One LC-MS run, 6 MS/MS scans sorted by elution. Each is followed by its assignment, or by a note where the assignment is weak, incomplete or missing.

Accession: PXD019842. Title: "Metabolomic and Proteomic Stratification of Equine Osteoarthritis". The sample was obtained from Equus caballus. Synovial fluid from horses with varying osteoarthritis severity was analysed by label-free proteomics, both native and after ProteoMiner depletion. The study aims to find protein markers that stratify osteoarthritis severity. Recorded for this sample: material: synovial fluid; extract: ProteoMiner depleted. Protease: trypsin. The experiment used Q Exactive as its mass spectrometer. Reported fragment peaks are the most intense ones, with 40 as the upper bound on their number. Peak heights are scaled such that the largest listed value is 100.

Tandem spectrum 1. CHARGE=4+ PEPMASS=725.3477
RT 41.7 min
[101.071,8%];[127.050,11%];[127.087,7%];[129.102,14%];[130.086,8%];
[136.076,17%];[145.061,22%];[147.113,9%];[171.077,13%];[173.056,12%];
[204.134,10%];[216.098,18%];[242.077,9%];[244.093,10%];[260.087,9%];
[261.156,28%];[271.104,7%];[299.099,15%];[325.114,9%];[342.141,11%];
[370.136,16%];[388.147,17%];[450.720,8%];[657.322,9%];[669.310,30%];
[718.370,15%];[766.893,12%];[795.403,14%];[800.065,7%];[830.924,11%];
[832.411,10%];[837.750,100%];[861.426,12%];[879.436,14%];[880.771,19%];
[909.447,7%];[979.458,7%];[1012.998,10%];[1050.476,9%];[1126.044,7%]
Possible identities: {"GDSGAP(ox)GERGPP(ox)GAAGPP(ox)GLRGGAGPP(ox)GPEGGK": "30%"}
Labelled peaks:
147.113 → y(1)
204.134 → y(2)
261.156 → y(3)
657.322 → y(7)
718.370 → y(16)^2+
766.893 → y(17)^2+
795.403 → y(18)^2+
830.924 → y(19)^2+
800.065 → y(27)^3+
837.750 → y(28)^3+
861.426 → y(29)^3+
909.447 → y(31)^3+
173.056 → b(2)
260.087 → b(3)
388.147 → b(5)
129.102 → y(1)-18
130.086 → y(1)-17
242.077 → b(3)-18
299.099 → b(4)-18
370.136 → b(5)-18
145.061 → a(2)
171.077 → int(P(ox)G)
216.098 → int(SGA)
244.093 → int(EGG)

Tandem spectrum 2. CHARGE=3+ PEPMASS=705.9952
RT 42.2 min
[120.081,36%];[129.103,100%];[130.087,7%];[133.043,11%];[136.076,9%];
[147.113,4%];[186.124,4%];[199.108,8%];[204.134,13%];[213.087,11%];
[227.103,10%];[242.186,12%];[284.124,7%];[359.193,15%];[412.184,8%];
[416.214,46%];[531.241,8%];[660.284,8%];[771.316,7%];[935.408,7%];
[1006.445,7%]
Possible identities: {"LKPEPDAQC(cam)AAFQEDPD(cam)K": "25%", "LKPEPDAQC(cam)AAFQED(cam)PDK": "15%"}
The peaks do not settle the modification site.
Labelled peaks for the leading candidate:
147.113 → y(1)
416.214 → y(3)
531.241 → y(4)
660.284 → y(5)
935.408 → y(7)
1006.445 → y(8)
242.186 → b(2)
129.103 → y(1)-18
130.087 → y(1)-17
771.316 → y(6)-17
199.108 → int(PE-28)
213.087 → int(PD)
227.103 → int(PE)
284.124 → int(PDA)
412.184 → int(PDAQ)
120.081 → imm. F
133.043 → imm. C(cam)

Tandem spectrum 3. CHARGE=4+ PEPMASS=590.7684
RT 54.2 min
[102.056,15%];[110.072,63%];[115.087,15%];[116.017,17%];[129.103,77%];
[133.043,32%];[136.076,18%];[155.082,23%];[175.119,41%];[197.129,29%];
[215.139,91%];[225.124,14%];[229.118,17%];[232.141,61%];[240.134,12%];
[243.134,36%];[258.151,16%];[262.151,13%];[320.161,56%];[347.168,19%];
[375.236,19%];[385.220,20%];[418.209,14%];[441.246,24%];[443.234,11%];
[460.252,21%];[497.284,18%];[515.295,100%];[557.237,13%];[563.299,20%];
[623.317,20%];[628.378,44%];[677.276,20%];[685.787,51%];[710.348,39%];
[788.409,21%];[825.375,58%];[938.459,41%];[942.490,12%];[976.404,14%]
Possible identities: no peptide assigned

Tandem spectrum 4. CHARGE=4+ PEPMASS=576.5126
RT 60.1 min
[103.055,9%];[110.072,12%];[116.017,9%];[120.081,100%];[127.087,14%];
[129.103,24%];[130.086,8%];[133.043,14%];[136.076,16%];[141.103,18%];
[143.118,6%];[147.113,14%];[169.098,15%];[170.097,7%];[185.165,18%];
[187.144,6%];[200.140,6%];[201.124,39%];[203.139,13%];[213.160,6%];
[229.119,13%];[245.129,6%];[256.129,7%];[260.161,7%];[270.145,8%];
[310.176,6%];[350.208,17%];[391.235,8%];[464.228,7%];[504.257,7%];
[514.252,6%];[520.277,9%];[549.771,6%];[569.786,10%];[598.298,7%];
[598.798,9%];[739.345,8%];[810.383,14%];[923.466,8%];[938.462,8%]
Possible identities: {"TPVC(cam)DDC(cam)IFPATIDH(cam)GHYK": "25%", "TPVC(cam)DDC(cam)IFPATIDHGH(cam)YK": "10%"}
The peaks do not settle the modification site.
Labelled peaks for the leading candidate:
147.113 → y(1)
310.176 → y(2)
504.257 → y(4)
514.252 → y(8)^2+
549.771 → y(9)^2+
598.298 → y(10)^2+
129.103 → y(1)-18
130.086 → y(1)-17
270.145 → int(PAT)
110.072 → imm. H
120.081 → imm. F
133.043 → imm. C(cam)
136.076 → imm. Y
598.798 → y(10)^2+ M+1

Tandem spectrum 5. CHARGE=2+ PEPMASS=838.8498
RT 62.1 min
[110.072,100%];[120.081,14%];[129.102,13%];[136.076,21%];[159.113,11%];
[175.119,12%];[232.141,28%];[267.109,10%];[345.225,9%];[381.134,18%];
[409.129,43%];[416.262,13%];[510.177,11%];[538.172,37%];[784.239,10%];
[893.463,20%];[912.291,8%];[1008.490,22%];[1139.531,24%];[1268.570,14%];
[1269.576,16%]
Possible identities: {"C(cam)Q(-nh3)HEMDQYWAIGR": "75%"}
Labelled peaks:
175.119 → y(1)
232.141 → y(2)
345.225 → y(3)
416.262 → y(4)
893.463 → y(7)
1008.490 → y(8)
1139.531 → y(9)
1268.570 → y(10)
409.129 → b(3)
538.172 → b(4)
784.239 → b(6)
912.291 → b(7)
381.134 → a(3)
510.177 → a(4)
267.109 → int(HE)
110.072 → imm. H
136.076 → imm. Y
1269.576 → y(10) M+1

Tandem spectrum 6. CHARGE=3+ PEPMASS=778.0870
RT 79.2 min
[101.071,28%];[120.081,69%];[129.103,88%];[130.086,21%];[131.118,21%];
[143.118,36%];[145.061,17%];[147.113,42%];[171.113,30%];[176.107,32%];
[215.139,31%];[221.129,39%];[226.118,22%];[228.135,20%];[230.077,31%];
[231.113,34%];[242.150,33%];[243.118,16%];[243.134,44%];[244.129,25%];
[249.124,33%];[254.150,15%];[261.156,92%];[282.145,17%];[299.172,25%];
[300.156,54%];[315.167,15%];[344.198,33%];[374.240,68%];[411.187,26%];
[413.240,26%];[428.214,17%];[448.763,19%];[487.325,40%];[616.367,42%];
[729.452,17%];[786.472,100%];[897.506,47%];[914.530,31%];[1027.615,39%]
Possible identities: {"FTLEGSTNLN(deam)GGLLQGIEILNK": "65%", "FTLEGSTN(deam)LNGGLLQGIEILNK": "15%"}
The peaks do not settle the modification site.
Labelled peaks for the leading candidate:
147.113 → y(1)
261.156 → y(2)
374.240 → y(3)
487.325 → y(4)
616.367 → y(5)
729.452 → y(6)
786.472 → y(7)
914.530 → y(8)
1027.615 → y(9)
249.124 → b(2)
129.103 → y(1)-18
130.086 → y(1)-17
244.129 → y(2)-17
897.506 → y(8)-17
448.763 → y(8)-18^2+
231.113 → b(2)-18
344.198 → b(3)-18
221.129 → a(2)
143.118 → int(GL-28)
145.061 → int(GS)
171.113 → int(GL)
215.139 → int(TL)
228.135 → int(NL)
230.077 → int(N(deam)GG)
242.150 → int(LQ)
243.134 → int(LE)
282.145 → int(LEG-18)
299.172 → int(LQG)
300.156 → int(LEG)
413.240 → int(GIEI)
428.214 → int(QGIE)
101.071 → imm. Q
120.081 → imm. F